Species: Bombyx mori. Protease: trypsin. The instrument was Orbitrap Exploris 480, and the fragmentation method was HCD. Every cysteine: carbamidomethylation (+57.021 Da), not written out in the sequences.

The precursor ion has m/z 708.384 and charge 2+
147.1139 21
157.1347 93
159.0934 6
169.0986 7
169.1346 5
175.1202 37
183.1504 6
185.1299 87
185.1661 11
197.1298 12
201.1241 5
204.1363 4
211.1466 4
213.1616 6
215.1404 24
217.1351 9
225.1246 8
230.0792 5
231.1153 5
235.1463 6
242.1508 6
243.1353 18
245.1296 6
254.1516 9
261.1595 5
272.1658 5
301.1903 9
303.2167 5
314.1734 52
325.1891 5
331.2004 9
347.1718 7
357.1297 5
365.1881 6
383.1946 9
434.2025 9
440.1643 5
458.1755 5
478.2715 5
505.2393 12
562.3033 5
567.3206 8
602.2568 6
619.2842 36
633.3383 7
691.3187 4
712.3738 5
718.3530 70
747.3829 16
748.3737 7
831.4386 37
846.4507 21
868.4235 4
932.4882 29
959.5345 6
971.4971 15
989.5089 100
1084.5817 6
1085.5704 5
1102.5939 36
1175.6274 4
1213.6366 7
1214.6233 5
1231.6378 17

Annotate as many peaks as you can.
157.13: a2 | 175.12: y1 | 185.13: b2 | 185.17: internal-IV-CO | 197.13: internal-TI-H2O | 213.16: internal-IV | 215.14: internal-TI | 225.12: internal-LE-H2O | 243.14: internal-LE | 314.17: b3 | 347.17: y3 | 434.20: y4 | 505.24: y5 | 567.32: b6-H2O | 602.26: y6-NH3 | 619.28: y6 | 718.35: y7 | 831.44: y8 | 932.49: y9 | 971.50: y10-H2O | 989.51: y10 | 1084.58: y11-H2O | 1085.57: y11-NH3 | 1102.59: y11 | 1213.64: y12-H2O | 1231.64: y12

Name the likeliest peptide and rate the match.
ALELGTIVNASGDR
Estimated confidence: firm, 99%
Runners-up: none